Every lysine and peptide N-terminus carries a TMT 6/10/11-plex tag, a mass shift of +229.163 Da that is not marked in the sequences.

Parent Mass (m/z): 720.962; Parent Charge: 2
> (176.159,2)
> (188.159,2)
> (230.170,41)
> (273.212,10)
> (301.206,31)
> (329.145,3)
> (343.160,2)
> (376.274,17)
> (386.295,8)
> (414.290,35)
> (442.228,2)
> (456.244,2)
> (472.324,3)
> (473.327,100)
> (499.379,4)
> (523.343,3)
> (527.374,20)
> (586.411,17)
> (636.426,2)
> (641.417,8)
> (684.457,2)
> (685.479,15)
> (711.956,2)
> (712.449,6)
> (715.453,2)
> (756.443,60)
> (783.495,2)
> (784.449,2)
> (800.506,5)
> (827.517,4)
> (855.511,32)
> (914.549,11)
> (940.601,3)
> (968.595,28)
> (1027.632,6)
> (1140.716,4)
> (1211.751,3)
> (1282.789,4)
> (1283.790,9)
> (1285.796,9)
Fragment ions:
376.274: y1 +K
473.327: y2 +P
586.411: y3 +L
685.479: y4 +V
800.506: y5 +D
914.549: y6 +N
1027.632: y7 +I
1140.716: y8 +L
301.206: b1 +A
414.290: b2 +L
527.374: b3 +I
641.417: b4 +N
756.443: b5 +D
855.511: b6 +V
968.595: b7 +L
273.212: a1
386.295: a2
499.379: a3
827.517: a6
940.601: a7
711.956: precursor-18^2+
712.449: precursor-17^2+
329.145: internal-NDV
343.160: internal-IND
442.228: internal-INDV
456.244: internal-LIND
230.170: tag ion
Candidates, best first:
1) ALINDVLPK (confidence 0.99)
Explained intensity: 91% | Cleavages seen: 8 of 8 | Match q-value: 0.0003 | Measured neutral mass: 1439.909 Da | Residues the ladder does not order: none

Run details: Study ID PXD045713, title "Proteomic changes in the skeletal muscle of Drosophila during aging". The sample was taken from Drosophila melanogaster. Digested with trypsin. The instrument in this experiment was Orbitrap Fusion; ions were fragmented by HCD.